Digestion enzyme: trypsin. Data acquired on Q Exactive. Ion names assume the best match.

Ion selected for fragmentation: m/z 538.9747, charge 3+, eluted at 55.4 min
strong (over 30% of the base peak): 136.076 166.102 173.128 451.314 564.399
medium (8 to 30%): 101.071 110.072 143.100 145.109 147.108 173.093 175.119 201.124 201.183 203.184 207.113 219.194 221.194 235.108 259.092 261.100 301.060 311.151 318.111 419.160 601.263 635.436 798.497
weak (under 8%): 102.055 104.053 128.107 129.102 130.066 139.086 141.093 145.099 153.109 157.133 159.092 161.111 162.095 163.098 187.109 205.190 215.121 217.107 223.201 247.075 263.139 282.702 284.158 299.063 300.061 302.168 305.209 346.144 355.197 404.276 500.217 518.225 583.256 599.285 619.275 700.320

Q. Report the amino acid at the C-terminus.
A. K, lysine.

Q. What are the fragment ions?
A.
104.05 → M immonium
136.08 → Y immonium
173.09 → internal TA
173.13 → a2
201.12 → b2
207.11 → internal YA-CO
235.11 → internal YA
247.08 → internal MD
263.14 → internal VY
282.70 → y2++
284.16 → b3-H2O
302.17 → b3
305.21 → intact tag
318.11 → internal AMD
355.20 → b4-H2O
419.16 → internal TAMD
451.31 → y1
564.40 → y2
601.26 → b6-H2O
619.28 → b6
635.44 → y3
798.50 → y4

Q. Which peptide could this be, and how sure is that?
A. TVTAMDVVYALK(+304.21)
Conf.: almost certain, 99%
Other possibilities: none close

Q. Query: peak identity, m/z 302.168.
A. m/z: 302.168 | Ion: b3 | Description: the first 3 residues (TVT), charge 1+